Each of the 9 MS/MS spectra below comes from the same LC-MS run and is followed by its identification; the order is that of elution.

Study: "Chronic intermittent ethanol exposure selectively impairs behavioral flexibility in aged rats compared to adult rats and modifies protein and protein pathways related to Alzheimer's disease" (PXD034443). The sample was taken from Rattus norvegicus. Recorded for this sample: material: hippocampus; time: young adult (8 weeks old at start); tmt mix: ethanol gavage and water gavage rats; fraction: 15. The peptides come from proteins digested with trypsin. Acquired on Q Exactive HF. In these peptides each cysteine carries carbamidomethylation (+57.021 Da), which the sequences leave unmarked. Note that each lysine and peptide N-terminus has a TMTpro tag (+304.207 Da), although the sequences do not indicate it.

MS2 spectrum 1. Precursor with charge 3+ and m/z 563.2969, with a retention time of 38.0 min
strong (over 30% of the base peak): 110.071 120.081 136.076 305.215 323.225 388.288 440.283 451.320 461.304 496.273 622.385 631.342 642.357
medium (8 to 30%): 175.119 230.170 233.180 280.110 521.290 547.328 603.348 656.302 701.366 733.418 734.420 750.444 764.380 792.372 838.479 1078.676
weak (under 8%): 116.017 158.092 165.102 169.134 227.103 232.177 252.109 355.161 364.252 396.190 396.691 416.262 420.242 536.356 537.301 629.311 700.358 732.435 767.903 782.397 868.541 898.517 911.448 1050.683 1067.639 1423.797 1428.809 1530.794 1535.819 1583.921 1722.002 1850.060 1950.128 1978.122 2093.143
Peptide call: YYCFQGNK
Match confidence: secure
Not ruled out: nothing close
Intensity explained: 42% | Species: Rattus norvegicus | Residues whose order the peaks leave open: Y1-Y2, C3-F4, G6-N7
Fragment assignments:
- imm(F), 120.081
- imm(Y), 136.076
- intact tag, 305.215
- a(1), 440.283
- y(1), 451.320
- a(2), 603.348
- y(3), 622.385
- b(2), 631.342
- y(4)-H2O, 732.435
- y(4)-NH3, 733.418
- y(4), 750.444

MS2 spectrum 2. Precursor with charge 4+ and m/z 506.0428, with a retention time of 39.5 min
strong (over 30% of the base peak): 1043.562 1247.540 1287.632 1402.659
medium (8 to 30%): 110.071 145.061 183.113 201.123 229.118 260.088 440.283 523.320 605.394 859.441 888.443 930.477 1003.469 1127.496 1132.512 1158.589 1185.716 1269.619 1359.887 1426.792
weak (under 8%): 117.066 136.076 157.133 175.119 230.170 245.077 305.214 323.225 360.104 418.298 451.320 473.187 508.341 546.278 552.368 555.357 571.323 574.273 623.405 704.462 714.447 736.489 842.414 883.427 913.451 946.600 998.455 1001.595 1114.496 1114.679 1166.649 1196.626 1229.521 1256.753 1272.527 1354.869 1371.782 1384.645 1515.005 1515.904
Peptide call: YMPQNPHIIATK
Match confidence: probable
Not ruled out: nothing close
Intensity explained: 10% | Species: Rattus norvegicus | Residues whose order the peaks leave open: Y1-I8
Fragment assignments:
- imm(H), 110.071
- imm(Y), 136.076
- intact tag, 305.214
- a(1), 440.283
- y(1), 451.320
- y(2), 552.368
- a(2), 571.323
- y(3)-H2O, 605.394
- y(3), 623.405
- y(4), 736.489

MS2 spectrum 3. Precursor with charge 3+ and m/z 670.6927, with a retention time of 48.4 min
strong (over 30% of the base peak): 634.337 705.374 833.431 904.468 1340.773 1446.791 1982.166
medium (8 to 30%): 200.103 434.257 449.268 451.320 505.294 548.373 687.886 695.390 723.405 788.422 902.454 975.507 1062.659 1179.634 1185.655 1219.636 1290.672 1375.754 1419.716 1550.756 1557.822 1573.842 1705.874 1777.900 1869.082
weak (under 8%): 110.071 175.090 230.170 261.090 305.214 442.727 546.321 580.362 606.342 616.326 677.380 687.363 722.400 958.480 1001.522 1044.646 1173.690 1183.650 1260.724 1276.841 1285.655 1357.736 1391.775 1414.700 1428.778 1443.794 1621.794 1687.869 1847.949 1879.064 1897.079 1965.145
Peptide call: SGPPSGDVNSLDEK
Match confidence: probable
Not ruled out: nothing close
Intensity explained: 9% | Species: Rattus norvegicus | Residues whose order the peaks leave open: S1-G2, P4-D7, N9-L11
Fragment assignments:
- intact tag, 305.214
- b(2), 449.268
- y(1), 451.320
- b(3), 546.321
- y(2), 580.362
- y(3)-H2O, 677.380
- y(3), 695.390
- b(7), 902.454
- b(8), 1001.522

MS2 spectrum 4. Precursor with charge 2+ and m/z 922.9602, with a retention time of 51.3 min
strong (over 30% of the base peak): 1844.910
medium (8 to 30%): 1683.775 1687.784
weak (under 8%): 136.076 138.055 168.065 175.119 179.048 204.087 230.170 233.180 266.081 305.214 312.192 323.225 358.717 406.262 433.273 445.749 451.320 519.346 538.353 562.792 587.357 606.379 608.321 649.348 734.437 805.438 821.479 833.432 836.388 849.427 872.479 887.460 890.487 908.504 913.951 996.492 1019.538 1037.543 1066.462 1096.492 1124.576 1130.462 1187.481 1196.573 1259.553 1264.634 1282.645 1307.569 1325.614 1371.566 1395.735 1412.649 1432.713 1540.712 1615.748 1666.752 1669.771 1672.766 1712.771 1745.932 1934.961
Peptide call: QSEAESCYINIAR
Match confidence: probable
Not ruled out: nothing close
Intensity explained: 44% | Species: Rattus norvegicus | Residues whose order the peaks leave open: A4-E5, S6-C7, I9-A12
Fragment assignments:
- imm(Y), 136.076
- y(1), 175.119
- intact tag, 305.214
- b(1), 433.273
- b(3), 649.348
- b(5), 849.427
- precursor-H2O++, 913.951
- y(8), 996.492
- b(7), 1096.492
- y(10), 1196.573
- b(8), 1259.553
- y(11), 1325.614
- y(12), 1412.649
- precursor, 1844.910

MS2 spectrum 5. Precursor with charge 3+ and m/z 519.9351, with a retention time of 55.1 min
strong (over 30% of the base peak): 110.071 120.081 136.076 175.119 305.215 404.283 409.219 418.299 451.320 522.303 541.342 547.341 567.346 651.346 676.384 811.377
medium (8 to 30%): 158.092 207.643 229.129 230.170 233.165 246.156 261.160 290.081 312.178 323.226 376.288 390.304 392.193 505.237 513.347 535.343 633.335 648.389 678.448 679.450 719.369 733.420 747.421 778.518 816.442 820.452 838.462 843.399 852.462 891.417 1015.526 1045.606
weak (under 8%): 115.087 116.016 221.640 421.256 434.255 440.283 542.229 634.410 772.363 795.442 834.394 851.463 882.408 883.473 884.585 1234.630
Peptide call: IEEACEIYAR
Match confidence: secure
Not ruled out: nothing close
Intensity explained: 39% | Species: Rattus norvegicus | Residues whose order the peaks leave open: none
Fragment assignments:
- imm(Y), 136.076
- y(1)-NH3, 158.092
- y(1), 175.119
- y(2)-NH3, 229.129
- y(2), 246.156
- intact tag, 305.215
- a(1), 390.304
- y(3)-NH3, 392.193
- y(3), 409.219
- b(1), 418.299
- y(4), 522.303
- b(2), 547.341
- y(5)-H2O, 633.335
- a(3), 648.389
- y(5), 651.346
- b(3), 676.384
- b(4), 747.421
- y(6), 811.377
- y(7), 882.408

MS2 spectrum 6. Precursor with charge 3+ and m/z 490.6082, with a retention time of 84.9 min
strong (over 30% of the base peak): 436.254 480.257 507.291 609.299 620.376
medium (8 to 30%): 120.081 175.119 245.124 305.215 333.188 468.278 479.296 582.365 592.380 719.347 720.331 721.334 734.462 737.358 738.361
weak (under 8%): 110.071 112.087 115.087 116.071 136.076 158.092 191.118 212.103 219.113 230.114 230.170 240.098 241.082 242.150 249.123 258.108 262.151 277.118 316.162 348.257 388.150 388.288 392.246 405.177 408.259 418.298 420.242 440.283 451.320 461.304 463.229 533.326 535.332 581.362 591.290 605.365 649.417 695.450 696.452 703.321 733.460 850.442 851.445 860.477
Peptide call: MALLQEFASR
Match confidence: secure
Not ruled out: nothing close
Intensity explained: 76% | Species: Rattus norvegicus | Residues whose order the peaks leave open: none
Fragment assignments:
- imm(R-NH3), 112.087
- imm(F), 120.081
- y(1)-NH3, 158.092
- y(1), 175.119
- internal FA-CO, 191.118
- internal FA, 219.113
- internal QE-CO, 230.114
- internal QE-H2O, 240.098
- internal LQ, 242.150
- y(2)-NH3, 245.124
- internal EF-CO, 249.123
- internal QE, 258.108
- y(2), 262.151
- internal EF, 277.118
- intact tag, 305.215
- y(3)-NH3, 316.162
- y(3), 333.188
- internal QEF, 405.177
- a(1), 408.259
- b(1), 436.254
- y(4)-NH3, 463.229
- a(2), 479.296
- y(4), 480.257
- b(2), 507.291
- y(5)-H2O, 591.290
- a(3), 592.380
- y(5), 609.299
- b(3), 620.376
- y(6)-H2O, 719.347
- y(6)-NH3, 720.331
- b(4), 733.460
- y(6), 737.358
- y(7), 850.442

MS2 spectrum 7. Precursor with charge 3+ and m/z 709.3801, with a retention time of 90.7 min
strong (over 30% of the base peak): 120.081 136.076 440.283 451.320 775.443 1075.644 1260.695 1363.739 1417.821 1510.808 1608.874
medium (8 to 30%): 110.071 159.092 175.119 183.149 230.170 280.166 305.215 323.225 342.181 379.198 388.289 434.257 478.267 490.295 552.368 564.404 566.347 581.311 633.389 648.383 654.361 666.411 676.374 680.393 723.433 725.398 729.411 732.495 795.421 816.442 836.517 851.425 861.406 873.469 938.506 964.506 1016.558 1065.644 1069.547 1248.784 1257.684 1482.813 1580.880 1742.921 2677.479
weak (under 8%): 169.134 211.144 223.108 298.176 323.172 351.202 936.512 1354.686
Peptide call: NAWVYMLDNYTK
Match confidence: secure
Not ruled out: nothing close
Intensity explained: 22% | Species: Rattus norvegicus | Residues whose order the peaks leave open: N1-A2, L7-Y10
Fragment assignments:
- imm(Y), 136.076
- imm(W), 159.092
- intact tag, 305.215
- y(1), 451.320
- b(2), 490.295
- y(2), 552.368
- a(3), 648.383
- b(3), 676.374
- b(4), 775.443
- b(5), 938.506
- b(6), 1069.547

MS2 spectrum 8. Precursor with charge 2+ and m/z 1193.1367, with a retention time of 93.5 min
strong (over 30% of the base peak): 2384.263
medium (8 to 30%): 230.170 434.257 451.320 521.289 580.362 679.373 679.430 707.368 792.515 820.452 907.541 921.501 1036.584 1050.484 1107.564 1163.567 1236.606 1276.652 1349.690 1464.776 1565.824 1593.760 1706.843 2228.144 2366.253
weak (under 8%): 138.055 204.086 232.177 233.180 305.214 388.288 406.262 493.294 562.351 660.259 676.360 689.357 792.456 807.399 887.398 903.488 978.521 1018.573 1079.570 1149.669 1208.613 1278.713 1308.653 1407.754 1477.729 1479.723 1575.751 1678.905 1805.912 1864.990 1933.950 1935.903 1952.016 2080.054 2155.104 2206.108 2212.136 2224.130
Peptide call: ESWLTGEEIEDIVEK
Match confidence: secure
Not ruled out: nothing close
Intensity explained: 62% | Species: Rattus norvegicus | Residues whose order the peaks leave open: none
Fragment assignments:
- intact tag, 305.214
- a(1), 406.262
- b(1), 434.257
- y(1), 451.320
- a(2), 493.294
- b(2), 521.289
- y(2)-H2O, 562.351
- y(2), 580.362
- a(3), 679.373
- y(3), 679.430
- b(3)-H2O, 689.357
- b(3), 707.368
- a(4), 792.456
- y(4), 792.515
- b(4), 820.452
- b(5)-H2O, 903.488
- y(5), 907.541
- b(5), 921.501
- b(6), 978.521
- y(6)-H2O, 1018.573
- y(6), 1036.584
- a(7), 1079.570
- b(7), 1107.564
- y(7), 1149.669
- a(8), 1208.613
- b(8), 1236.606
- y(8), 1278.713
- b(9), 1349.690
- y(9), 1407.754
- y(10), 1464.776
- y(11), 1565.824
- b(11)-H2O, 1575.751
- b(11), 1593.760
- y(12), 1678.905
- b(12), 1706.843
- b(13), 1805.912
- y(13), 1864.990
- y(14), 1952.016

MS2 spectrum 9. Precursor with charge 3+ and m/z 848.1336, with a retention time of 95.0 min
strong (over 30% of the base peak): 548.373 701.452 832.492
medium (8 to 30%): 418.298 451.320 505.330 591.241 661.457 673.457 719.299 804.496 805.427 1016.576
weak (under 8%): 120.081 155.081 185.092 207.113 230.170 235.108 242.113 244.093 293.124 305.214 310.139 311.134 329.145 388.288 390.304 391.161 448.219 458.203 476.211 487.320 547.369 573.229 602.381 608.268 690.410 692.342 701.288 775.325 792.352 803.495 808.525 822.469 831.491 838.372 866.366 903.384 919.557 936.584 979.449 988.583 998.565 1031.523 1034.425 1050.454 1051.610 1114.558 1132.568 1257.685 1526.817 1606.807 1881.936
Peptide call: LSPVMPSPGSSFDQFLPK
Match confidence: secure
Not ruled out: nothing close
Intensity explained: 79% | Species: Rattus norvegicus | Residues whose order the peaks leave open: P6-S7, P8-S10, S11-F12
Fragment assignments:
- imm(F), 120.081
- internal PG, 155.081
- internal SP, 185.092
- internal SF-CO, 207.113
- internal SF, 235.108
- internal SPG, 242.113
- internal DQ, 244.093
- intact tag, 305.214
- internal SPGS, 329.145
- a(1), 390.304
- internal FDQ, 391.161
- b(1), 418.298
- y(1), 451.320
- internal PGSSF, 476.211
- b(2)-H2O, 487.320
- b(2), 505.330
- y(2), 548.373
- internal PGSSFD, 591.241
- b(3), 602.381
- y(3), 661.457
- a(4), 673.457
- b(4), 701.452
- a(5), 804.496
- y(4), 808.525
- b(5), 832.492
- y(5)-NH3, 919.557
- y(5), 936.584
- a(7), 988.583
- b(7)-H2O, 998.565
- b(7), 1016.576
- y(6), 1051.610
- b(10), 1257.685
- y(11), 1526.817
- b(13), 1606.807
- b(15), 1881.936